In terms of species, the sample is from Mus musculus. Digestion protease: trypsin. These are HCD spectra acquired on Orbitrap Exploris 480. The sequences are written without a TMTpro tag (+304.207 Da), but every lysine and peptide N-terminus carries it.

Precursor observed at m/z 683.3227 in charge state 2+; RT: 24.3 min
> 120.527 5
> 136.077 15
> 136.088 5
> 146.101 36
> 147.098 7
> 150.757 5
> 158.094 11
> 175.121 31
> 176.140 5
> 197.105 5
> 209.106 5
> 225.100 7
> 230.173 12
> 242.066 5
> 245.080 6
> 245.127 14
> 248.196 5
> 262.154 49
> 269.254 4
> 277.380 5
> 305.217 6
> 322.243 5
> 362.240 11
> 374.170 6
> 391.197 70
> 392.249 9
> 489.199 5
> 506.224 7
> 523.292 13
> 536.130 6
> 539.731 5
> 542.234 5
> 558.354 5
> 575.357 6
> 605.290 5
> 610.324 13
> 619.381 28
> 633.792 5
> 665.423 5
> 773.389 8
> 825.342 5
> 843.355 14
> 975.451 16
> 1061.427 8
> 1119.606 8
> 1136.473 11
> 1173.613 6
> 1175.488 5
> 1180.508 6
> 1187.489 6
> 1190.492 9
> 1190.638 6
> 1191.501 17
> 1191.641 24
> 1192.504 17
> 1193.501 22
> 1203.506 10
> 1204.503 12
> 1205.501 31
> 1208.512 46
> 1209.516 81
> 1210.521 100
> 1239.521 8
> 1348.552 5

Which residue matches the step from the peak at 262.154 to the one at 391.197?
Gap of 129.043 observed, consistent with residue mass 129.043 for glutamate (E).

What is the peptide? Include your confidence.
SMSYSDESR - 99%

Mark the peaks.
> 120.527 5 ?
> 136.077 15 imm. Y
> 136.088 5 ?
> 146.101 36 ?
> 147.098 7 ?
> 150.757 5 ?
> 158.094 11 y1-NH3
> 175.121 31 y1
> 176.140 5 ?
> 197.105 5 ?
> 209.106 5 ?
> 225.100 7 ?
> 230.173 12 ?
> 242.066 5 ?
> 245.080 6 ?
> 245.127 14 y2-NH3
> 248.196 5 ?
> 262.154 49 y2
> 269.254 4 ?
> 277.380 5 ?
> 305.217 6 tag ion
> 322.243 5 ?
> 362.240 11 ?
> 374.170 6 y3-NH3
> 391.197 70 y3
> 392.249 9 b1
> 489.199 5 y4-NH3
> 506.224 7 y4
> 523.292 13 b2
> 536.130 6 ?
> 539.731 5 ?
> 542.234 5 ?
> 558.354 5 ?
> 575.357 6 ?
> 605.290 5 ?
> 610.324 13 b3
> 619.381 28 ?
> 633.792 5 ?
> 665.423 5 ?
> 773.389 8 b4
> 825.342 5 y7-H2O
> 843.355 14 y7
> 975.451 16 b6
> 1061.427 8 ?
> 1119.606 8 ?
> 1136.473 11 ?
> 1173.613 6 ?
> 1175.488 5 ?
> 1180.508 6 ?
> 1187.489 6 ?
> 1190.492 9 ?
> 1190.638 6 ?
> 1191.501 17 ?
> 1191.641 24 ?
> 1192.504 17 ?
> 1193.501 22 ?
> 1203.506 10 ?
> 1204.503 12 ?
> 1205.501 31 ?
> 1208.512 46 ?
> 1209.516 81 ?
> 1210.521 100 ?
> 1239.521 8 ?
> 1348.552 5 ?